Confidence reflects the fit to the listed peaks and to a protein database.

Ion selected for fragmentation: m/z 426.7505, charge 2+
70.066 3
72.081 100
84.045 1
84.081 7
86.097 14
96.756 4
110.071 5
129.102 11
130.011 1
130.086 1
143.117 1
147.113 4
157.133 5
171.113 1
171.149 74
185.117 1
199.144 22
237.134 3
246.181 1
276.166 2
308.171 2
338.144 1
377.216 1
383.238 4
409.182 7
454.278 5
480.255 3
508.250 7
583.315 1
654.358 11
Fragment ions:
| m/z | ion |
|---|---|
| 147.113 | y1+ +K |
| 246.181 | y2+ +V |
| 383.238 | y3+ +H |
| 454.278 | y4+ +A |
| 583.315 | y5+ +E |
| 654.358 | y6+ +A |
| 377.216 | y7++ +V |
| 199.144 | b2+ +VV |
| 129.102 | y1-H2O+ |
| 130.086 | y1-NH3+ |
| 171.149 | a2+ |
| 143.117 | internal-VA-CO |
| 171.113 | internal-VA |
| 237.134 | internal-HV |
| 308.171 | internal-AHV |
| 338.144 | internal-EAH |
| 409.182 | internal-AEAH |
| 72.081 | imm(V) |
| 84.045 | imm(E-H2O) |
| 84.081 | imm(K-NH3) |
| 110.071 | imm(H) |
Best match: VVAEAHVK
Conf.: 0.99
Modified residues: none | Formula: C38H65N11O11 | Mass error: -0.1 ppm | Intensity explained: 87% | Bond coverage: 7 of 7 | Measured neutral mass: 851.486 Da

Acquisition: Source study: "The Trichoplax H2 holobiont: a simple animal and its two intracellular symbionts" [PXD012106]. Species sampled: Trichoplax sp. H2. Conditions of this sample: material: whole animals. Protease: trypsin. Peptides were fragmented with HCD and the spectra were recorded on Q Exactive.